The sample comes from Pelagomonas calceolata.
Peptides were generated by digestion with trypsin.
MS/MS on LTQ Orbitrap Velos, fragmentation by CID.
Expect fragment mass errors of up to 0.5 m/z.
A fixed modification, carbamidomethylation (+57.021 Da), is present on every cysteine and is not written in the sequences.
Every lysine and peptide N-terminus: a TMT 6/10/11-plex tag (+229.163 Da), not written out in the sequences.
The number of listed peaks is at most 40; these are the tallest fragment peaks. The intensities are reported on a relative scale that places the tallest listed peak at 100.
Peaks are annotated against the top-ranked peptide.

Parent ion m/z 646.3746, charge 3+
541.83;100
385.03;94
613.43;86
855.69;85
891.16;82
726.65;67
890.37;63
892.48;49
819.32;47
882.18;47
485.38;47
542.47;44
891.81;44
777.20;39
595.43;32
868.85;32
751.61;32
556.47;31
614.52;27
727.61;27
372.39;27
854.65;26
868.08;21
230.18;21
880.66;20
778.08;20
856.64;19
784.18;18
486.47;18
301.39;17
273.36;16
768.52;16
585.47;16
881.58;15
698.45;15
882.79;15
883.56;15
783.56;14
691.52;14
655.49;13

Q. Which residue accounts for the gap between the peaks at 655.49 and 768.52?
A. A residue mass of 113.08, that of leucine or isoleucine (L/I), matches the observed gap of 113.03.

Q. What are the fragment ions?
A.
- y6, 655.49
- y7, 768.52
- y10²⁺, 541.83
- y13²⁺, 691.52
- y15²⁺, 783.56
- y16²⁺, 819.32
- b1, 301.39
- b2, 372.39
- b4, 556.47
- b5, 613.43
- b6, 726.65
- b7, 855.69
- b14²⁺, 777.20
- b16²⁺, 882.18
- y8-NH3, 880.66
- a1, 273.36
- y7²⁺ or y3, 385.03
- b3 or y14³⁺, 485.38
- b10²⁺ or a5, 585.47
- b5 iso1, 614.52
- b6 iso1, 727.61
- b7 iso1, 856.64

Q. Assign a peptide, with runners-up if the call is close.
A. AAIAGLEGQELGGRPLR
Assignment confidence: confident, 99%
Not ruled out: nothing close

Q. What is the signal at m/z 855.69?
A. For m/z 855.69, the assignment is b7: the first 7 residues (AAIAGLE), charge 1+.